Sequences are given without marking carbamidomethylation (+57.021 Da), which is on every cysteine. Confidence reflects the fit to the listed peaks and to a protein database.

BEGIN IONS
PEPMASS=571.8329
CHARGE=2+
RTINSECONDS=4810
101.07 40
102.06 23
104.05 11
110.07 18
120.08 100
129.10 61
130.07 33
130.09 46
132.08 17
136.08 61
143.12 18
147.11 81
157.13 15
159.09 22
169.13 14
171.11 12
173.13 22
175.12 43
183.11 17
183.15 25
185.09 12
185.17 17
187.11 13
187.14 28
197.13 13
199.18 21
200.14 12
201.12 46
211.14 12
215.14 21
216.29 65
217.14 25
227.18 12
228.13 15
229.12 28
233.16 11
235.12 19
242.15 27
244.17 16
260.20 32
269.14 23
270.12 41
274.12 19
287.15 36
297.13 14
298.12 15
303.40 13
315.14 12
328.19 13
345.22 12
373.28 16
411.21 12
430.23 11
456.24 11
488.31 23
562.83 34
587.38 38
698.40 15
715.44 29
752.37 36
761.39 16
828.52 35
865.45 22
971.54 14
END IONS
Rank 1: QWLQVDLLK
How sure: near certain
Formula: C54H87N13O14
Calculated monoisotopic mass: 1141.6495 Da
Precursor error: +1.5 ppm
Bonds covered: 7 of 8
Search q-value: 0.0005
Measured neutral mass: 1141.651 Da
Order taken from the database: Q1-W2
Marked peaks: 101.07 (a1); 129.10 (y1-H2O); 130.09 (y1-NH3); 147.11 (y1); 159.09 (imm(W)); 260.20 (y2); 287.15 (a2); 297.13 (b2-H2O); 298.12 (b2-NH3); 315.14 (b2); 328.19 (int. VDL); 373.28 (y3); 456.24 (int. LQVD); 488.31 (y4); 562.83 (precursor-H2O++); 587.38 (y5); 698.40 (y6-NH3); 715.44 (y6); 752.37 (b6-H2O); 828.52 (y7); 865.45 (b7-H2O)

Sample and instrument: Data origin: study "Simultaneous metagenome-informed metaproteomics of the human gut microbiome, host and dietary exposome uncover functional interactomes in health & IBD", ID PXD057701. Species in the dataset: Homo sapiens and Mus musculus. Proteins were digested with trypsin. The peptide ions were fragmented by HCD.